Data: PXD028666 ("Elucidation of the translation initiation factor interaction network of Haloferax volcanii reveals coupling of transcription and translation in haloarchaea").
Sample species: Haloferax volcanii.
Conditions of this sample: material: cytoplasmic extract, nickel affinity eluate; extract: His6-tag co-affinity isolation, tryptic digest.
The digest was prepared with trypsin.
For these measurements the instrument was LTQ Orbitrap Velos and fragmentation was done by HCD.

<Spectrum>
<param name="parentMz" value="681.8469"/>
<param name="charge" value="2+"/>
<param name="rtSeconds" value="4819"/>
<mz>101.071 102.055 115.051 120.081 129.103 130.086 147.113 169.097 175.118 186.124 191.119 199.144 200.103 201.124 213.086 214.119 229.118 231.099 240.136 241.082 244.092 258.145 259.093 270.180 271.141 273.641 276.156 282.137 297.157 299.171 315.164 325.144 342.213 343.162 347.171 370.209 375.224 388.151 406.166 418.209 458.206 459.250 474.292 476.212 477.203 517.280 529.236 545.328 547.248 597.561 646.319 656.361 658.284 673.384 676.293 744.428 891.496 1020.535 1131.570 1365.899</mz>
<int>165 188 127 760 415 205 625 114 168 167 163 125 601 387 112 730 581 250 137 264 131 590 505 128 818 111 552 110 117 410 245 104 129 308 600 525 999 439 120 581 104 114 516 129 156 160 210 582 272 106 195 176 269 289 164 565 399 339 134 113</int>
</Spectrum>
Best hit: GGVEEFAQAVVEK (prob. 99%)
Monoisotopic mass: 1361.6827 Da
Intensity explained: 80%
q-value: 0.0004
Species: Haloferax volcanii
Neutral mass: 1361.679 Da
Residues the ladder does not order: none
Identified fragments: 101.071 = imm Q; 102.055 = imm E; 115.051 = b2; 120.081 = imm F; 129.103 = y1-H2O; 130.086 = y1-NH3; 147.113 = y1; 186.124 = a3; 199.144 = int. VV; 200.103 = int. AQ; 201.124 = int. VE-CO; 214.119 = b3; 229.118 = int. VE; 231.099 = int. EE-CO; 241.082 = int. EE-H2O; 258.145 = y2-H2O; 259.093 = int. EE; 270.180 = int. AVV; 271.141 = int. AQA; 276.156 = y2; 299.171 = int. QAV; 315.164 = a4; 343.162 = b4; 347.171 = int. FAQ; 370.209 = int. AQAV; 375.224 = y3; 418.209 = int. FAQA; 474.292 = y4; 476.212 = int. EFAQ; 545.328 = y5; 656.361 = y6-NH3; 673.384 = y6; 744.428 = y7; 891.496 = y8; 1020.535 = y9; 1131.570 = y10-H2O